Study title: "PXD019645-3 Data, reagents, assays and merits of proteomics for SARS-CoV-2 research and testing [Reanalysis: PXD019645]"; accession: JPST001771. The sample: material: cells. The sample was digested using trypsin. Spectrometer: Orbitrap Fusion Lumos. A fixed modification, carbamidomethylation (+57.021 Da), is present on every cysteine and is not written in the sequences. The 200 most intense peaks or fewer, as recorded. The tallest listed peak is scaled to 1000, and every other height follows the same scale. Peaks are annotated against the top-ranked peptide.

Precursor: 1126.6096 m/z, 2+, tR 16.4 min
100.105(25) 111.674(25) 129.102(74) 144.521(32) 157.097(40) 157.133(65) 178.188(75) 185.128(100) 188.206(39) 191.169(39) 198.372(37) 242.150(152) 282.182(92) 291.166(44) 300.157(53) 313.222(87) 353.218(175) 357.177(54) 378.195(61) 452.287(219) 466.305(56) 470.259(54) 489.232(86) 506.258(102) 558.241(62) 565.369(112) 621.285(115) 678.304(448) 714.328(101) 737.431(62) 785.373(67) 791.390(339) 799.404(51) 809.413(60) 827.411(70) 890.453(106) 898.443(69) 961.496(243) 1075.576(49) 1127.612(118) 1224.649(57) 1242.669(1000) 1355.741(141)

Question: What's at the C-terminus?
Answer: K, that is, lysine.

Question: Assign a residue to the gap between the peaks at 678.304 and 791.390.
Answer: With a residue mass of 113.084, leucine or isoleucine (L/I) matches the gap of 113.086.

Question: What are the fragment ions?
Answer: 291.166 (y3 +SGK); 378.195 (y4 +S); 506.258 (y5 +Q); 621.285 (y6 +D); 678.304 (y7 +G); 791.390 (y8 +I); 890.453 (y9 +V); 961.496 (y10 +A); 1242.669 (y13 +PAI); 1355.741 (y14 +L); 185.128 (b2 +AL); 242.150 (b3 +G); 470.259 (b5 +VE); 129.102 (y1-H2O); 489.232 (y5-NH3); 1224.649 (y13-H2O); 809.413 (b8-NH3); 157.133 (a2); 157.097 (GV internal); 282.182 (ALP internal); 300.157 (DLA internal); 353.218 (ALPA internal); 357.177 (VEQ internal); 452.287 (PAIAV internal); 565.369 (PAIAVI internal)

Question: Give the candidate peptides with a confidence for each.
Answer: {"ALGVEQDLALPAIAVIGDQSSGK": "99%"}

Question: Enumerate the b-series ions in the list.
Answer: b2, b3 and b5.